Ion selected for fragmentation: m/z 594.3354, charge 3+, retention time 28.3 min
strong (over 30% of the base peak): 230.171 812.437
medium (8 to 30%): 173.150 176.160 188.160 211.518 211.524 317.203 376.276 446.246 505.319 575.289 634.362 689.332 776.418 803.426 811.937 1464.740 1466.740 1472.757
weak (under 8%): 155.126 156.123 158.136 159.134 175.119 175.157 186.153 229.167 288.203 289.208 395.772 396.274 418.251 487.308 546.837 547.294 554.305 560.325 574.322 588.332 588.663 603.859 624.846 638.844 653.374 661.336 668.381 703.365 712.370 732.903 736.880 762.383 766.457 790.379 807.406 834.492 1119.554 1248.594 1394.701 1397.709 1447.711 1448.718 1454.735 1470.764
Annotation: 376.276 (y1); 505.319 (y2); 634.362 (y3); 546.837 (y5²⁺); 603.859 (y6²⁺); 668.381 (y7²⁺); 732.903 (y8²⁺); 317.203 (b1); 446.246 (b2); 575.289 (b3); 689.332 (b4); 790.379 (b5); 574.322 (b6²⁺); 638.844 (b7²⁺); 703.365 (b8²⁺); 487.308 (y2-H2O); 289.208 (a1); 418.251 (a2); 547.294 (a3); 661.336 (a4); 762.383 (a5); 588.332 (precursor-H2O³⁺); 588.663 (precursor-NH3³⁺); 230.171 (whole tag)
Candidates, best first:
  [+229.1629]-SEENTK[+229.1629]EEK[+229.1629] 99%
Modifications: a TMT 6/10/11-plex tag on the N-terminus, a TMT 6/10/11-plex tag on K6 and a TMT 6/10/11-plex tag on K9
Calculated monoisotopic mass: 1779.9823 Da
Intensity explained: 48%
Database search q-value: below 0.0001
Protein match: Hsc70-interacting protein (St13, Q99L47)
Location: 51-59
Observed mass: 1779.984 Da
Order not shown by the fragments: none

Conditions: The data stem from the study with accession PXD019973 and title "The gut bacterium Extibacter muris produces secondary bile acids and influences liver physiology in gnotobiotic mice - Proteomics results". Organism of origin: Mus musculus. The sample: material: liver. Enzymatic digestion was performed using trypsin. Spectra from Q Exactive HF.